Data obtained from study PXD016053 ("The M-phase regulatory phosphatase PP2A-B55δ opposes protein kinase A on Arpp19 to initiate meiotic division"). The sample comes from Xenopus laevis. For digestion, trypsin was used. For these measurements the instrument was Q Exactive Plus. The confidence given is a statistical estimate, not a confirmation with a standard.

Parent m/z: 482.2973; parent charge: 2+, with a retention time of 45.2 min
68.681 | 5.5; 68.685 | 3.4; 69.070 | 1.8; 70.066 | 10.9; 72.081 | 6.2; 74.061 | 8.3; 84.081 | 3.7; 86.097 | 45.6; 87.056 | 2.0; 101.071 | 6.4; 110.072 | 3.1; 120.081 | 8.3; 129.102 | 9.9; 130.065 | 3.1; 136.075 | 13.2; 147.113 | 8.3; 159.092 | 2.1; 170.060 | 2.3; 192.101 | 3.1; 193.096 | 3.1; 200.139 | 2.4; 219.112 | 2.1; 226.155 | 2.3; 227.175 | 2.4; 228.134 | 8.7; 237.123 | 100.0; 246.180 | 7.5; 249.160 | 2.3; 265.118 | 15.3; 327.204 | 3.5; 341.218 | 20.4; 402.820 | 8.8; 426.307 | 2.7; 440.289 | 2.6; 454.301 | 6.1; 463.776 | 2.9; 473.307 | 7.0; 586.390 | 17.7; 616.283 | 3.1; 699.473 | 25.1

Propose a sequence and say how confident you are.
TYILNLVK
Confidence: confident, 99%
Close rivals: none

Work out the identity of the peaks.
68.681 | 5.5 [unassigned]; 68.685 | 3.4 [unassigned]; 69.070 | 1.8 [unassigned]; 70.066 | 10.9 [unassigned]; 72.081 | 6.2 [imm. V]; 74.061 | 8.3 [a1]; 84.081 | 3.7 [imm. K-NH3]; 86.097 | 45.6 [imm. L/I]; 87.056 | 2.0 [imm. N]; 101.071 | 6.4 [unassigned]; 110.072 | 3.1 [unassigned]; 120.081 | 8.3 [unassigned]; 129.102 | 9.9 [y1-H2O]; 130.065 | 3.1 [unassigned]; 136.075 | 13.2 [imm. Y]; 147.113 | 8.3 [y1]; 159.092 | 2.1 [unassigned]; 170.060 | 2.3 [unassigned]; 192.101 | 3.1 [unassigned]; 193.096 | 3.1 [unassigned]; 200.139 | 2.4 [int LN-CO]; 219.112 | 2.1 [unassigned]; 226.155 | 2.3 [unassigned]; 227.175 | 2.4 [int IL]; 228.134 | 8.7 [int LN]; 237.123 | 100.0 [a2]; 246.180 | 7.5 [y2]; 249.160 | 2.3 [unassigned]; 265.118 | 15.3 [b2]; 327.204 | 3.5 [int NLV]; 341.218 | 20.4 [int ILN]; 402.820 | 8.8 [unassigned]; 426.307 | 2.7 [unassigned]; 440.289 | 2.6 [unassigned]; 454.301 | 6.1 [int ILNL]; 463.776 | 2.9 [unassigned]; 473.307 | 7.0 [y4]; 586.390 | 17.7 [y5]; 616.283 | 3.1 [unassigned]; 699.473 | 25.1 [y6]